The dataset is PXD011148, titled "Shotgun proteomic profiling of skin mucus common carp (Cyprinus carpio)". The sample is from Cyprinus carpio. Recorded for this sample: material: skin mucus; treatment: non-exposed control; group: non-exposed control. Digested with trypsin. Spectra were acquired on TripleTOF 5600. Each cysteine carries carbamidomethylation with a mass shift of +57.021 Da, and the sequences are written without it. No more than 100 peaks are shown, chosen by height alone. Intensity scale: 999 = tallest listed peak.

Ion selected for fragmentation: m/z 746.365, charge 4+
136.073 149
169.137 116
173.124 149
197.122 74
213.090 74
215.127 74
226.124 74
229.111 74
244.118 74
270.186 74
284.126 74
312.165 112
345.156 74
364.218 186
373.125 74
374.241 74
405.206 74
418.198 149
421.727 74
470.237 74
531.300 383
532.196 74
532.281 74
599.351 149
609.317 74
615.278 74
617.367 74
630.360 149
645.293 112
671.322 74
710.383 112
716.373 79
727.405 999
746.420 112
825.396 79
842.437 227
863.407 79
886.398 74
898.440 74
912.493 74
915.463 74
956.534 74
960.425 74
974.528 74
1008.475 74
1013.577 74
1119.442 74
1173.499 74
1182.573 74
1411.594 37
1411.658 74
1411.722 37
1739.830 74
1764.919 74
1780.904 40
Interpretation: TVGCVAGDEETYEVFKELLDPVIQDR - high, 90%
Mods: only the fixed ones
Molecular formula: C130H204N32O46S
Matched intensity: 36%
Bonds covered: 7 of 25
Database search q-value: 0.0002
Neutral mass: 2981.431 Da
Fragment ions: {"418.198": "y3 +QDR", "630.360": "y5 +VI", "727.405": "y6 +P", "842.437": "y7 +D", "421.727": "y7++", "645.293": "b7", "1119.442": "b11", "1411.594": "b13 +YE", "710.383": "y6-NH3", "825.396": "y7-NH3", "136.073": "Y immonium"}